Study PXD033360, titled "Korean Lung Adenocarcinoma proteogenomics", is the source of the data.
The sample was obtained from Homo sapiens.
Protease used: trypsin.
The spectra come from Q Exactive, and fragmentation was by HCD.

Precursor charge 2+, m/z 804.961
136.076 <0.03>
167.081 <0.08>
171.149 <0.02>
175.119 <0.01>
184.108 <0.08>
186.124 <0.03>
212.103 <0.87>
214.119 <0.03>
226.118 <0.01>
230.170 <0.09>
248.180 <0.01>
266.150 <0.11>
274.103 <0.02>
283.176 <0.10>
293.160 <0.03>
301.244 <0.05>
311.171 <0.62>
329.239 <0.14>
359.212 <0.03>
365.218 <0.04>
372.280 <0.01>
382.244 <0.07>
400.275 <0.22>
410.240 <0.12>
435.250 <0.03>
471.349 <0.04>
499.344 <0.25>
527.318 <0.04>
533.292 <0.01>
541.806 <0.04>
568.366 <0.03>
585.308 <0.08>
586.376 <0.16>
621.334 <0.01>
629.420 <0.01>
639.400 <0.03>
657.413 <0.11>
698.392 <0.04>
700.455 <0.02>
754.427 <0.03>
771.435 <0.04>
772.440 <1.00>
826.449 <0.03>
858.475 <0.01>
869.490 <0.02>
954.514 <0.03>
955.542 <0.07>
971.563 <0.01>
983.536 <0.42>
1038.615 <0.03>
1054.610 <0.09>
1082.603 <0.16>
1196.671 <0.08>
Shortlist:
  [TMT6plex]-VAVSADPNVPNVVV	0.99
Modifications: a TMT 6/10/11-plex tag on the N-terminus; Theoretical neutral mass: 1607.9086 Da; Bond coverage: 9 of 13; From protein: Rho GDP-dissociation inhibitor 1 (ARHGDIA, P52565); Location: 59-72; Measured neutral mass: 1607.907 Da; Cleavage: one end was not made by the enzyme; Stretches of unproven order: P10-V14
Ions assigned: int(PN-CO) (184.108), int(NV-CO) (186.124), int(PN) (212.103), int(NV) (214.119), intact tag (230.170), int(SAD) (274.103), a1 (301.244), int(PNV) (311.171), b1 (329.239), a2 (372.280), b2 (400.275), int(VPNV) (410.240), a3 (471.349), b3 (499.344), y5 (527.318), b4-H2O (568.366), b4 (586.376), int(PNVPNV) (621.334), a5 (629.420), b5-H2O (639.400), b5 (657.413), b6-H2O (754.427), b6 (772.440), b7 (869.490), a8 (955.542), b8 (983.536), a9 (1054.610), b9 (1082.603)